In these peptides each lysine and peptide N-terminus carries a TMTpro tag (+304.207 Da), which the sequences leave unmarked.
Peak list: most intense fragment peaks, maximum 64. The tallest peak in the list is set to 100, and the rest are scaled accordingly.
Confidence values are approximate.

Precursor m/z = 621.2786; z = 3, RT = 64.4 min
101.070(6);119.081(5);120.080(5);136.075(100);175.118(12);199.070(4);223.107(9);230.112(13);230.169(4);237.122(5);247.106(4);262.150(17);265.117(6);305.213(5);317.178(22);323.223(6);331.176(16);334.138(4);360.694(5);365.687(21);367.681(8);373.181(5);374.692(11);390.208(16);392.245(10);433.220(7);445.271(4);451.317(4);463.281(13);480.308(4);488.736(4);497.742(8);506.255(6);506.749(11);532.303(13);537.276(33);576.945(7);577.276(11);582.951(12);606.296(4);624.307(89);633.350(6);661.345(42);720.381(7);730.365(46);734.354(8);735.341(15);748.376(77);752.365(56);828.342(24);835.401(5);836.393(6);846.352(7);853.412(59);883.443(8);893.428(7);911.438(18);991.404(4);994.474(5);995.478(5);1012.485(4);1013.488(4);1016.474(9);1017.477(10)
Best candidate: SAS[Phospho]ESYTQSFQSR, 0.99
Formula: C69[13C]7H118N19[15N]2O31P
Calculated monoisotopic mass: 1860.8216 Da
Identified fragments:
101.070: imm. Q
120.080: imm. F
136.075: imm. Y
175.118: y1
230.112: int TQ
237.122: int YT-CO
247.106: int YT-H2O
262.150: y2
265.117: int YT
305.213: intact tag
367.681: y6-H2O^2
373.181: y3-NH3
390.208: y3
392.245: b1
445.271: b2-H2O
463.281: b2
532.303: b3-H3PO4
537.276: y4
606.296: y5-H2O
624.307: y5
661.345: b4-H3PO4
734.354: y6-H2O
735.341: y6-NH3
748.376: b5-H3PO4
752.365: y6
828.342: b5-H2O
835.401: y7-H2O
836.393: y7-NH3
846.352: b5
853.412: y7
911.438: b6-H3PO4
991.404: b6-H2O
1012.485: b7-H3PO4
1013.488: b7-H3PO4 M+1
1016.474: y8
1017.477: y8 M+1

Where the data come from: Recorded for this sample: fraction: 5. The digesting enzyme was trypsin. Acquired with HCD fragmentation.